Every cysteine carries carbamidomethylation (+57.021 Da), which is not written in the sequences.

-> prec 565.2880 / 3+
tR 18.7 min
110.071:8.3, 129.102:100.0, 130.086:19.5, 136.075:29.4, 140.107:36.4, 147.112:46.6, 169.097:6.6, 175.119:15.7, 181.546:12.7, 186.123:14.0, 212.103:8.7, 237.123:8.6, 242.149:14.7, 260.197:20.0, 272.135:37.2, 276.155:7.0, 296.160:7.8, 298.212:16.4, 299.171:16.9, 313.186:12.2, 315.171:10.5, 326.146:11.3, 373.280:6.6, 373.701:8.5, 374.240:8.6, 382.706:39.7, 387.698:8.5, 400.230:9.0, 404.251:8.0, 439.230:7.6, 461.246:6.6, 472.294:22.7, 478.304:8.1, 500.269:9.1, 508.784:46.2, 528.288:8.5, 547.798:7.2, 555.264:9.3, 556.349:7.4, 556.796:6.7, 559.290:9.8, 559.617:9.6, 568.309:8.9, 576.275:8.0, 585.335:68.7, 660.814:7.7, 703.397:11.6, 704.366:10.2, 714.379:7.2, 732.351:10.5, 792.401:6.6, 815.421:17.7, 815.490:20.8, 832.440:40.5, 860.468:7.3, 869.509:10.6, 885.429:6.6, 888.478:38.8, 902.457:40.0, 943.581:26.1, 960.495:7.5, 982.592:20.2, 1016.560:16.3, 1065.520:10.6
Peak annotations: 147.112 y1 | 260.197 y2 | 374.240 y3 | 585.335 y5 | 714.379 y6 | 815.421 y7 | 902.457 y8 | 1065.520 y9 | 272.135 b2 | 400.230 b3 | 528.288 b4 | 315.171 b5^2 | 792.401 b6 | 555.264 b9^2 | 660.814 b11^2 | 129.102 y1-H2O | 130.086 y1-NH3 | 568.309 y5-NH3 | 885.429 y8-NH3 | 387.698 b6-H2O^2 | 559.617 precursor-NH3^3 | 326.146 int. PNN | 439.230 int. PNNL | 136.075 immonium Y
Match: RN[Deamidated]KQTYSTEPNNLK [99%]
PTMs: deamidation on N2
Molecular formula: C71H116N22O26
Monoisotopic mass: 1692.8431 Da
Precursor mass error: -0.6 ppm
Backbone bonds with an ion: 11 of 13
Source protein: Large ribosomal subunit protein eL28 (RPL28, P46779)
Taxon: Homo sapiens
Precursor neutral mass: 1692.842 Da

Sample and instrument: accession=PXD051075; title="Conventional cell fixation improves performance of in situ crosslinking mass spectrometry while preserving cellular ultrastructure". Species listed for the study: Escherichia coli and Homo sapiens. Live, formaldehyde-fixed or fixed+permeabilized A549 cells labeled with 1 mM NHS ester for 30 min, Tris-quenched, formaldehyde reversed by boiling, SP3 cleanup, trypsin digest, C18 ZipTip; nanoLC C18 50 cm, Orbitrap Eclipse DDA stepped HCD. The sample: strain: A549; material: cells; treatment: 4% formaldehyde fixation; dose: 1 mM labeling reagent; time: 30 min labeling; medium: Ham's F-12K with 10% FBS. enzyme=trypsin. Acquisition: HCD on Orbitrap Eclipse.